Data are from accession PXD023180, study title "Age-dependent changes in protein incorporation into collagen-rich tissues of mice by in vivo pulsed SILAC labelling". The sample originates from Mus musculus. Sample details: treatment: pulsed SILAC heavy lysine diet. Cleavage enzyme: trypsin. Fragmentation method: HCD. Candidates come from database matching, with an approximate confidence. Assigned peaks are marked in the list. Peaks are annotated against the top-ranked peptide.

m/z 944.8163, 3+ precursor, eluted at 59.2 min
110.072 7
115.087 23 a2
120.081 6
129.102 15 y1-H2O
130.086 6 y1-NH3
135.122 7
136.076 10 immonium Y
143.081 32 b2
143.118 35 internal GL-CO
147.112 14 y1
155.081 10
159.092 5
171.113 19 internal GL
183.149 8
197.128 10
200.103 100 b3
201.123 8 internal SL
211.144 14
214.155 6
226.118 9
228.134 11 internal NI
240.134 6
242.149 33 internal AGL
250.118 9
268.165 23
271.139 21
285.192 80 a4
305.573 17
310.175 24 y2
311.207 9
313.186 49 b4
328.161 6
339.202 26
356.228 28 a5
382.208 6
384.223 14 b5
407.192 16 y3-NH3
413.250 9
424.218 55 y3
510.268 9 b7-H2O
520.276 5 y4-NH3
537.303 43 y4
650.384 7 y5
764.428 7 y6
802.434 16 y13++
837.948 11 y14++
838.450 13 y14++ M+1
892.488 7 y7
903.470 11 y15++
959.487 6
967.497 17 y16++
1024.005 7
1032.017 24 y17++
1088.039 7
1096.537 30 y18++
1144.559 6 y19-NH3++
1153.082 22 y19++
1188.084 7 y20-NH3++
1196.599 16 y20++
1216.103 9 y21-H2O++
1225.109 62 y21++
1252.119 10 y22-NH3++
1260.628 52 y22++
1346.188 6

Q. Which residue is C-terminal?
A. Lysine, K.

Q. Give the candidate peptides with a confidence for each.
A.
1. AAGLAGSLEEQMAGLRQQEQNIINYK	almost certain, 99%

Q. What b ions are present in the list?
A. b2, b3, b4 and b5.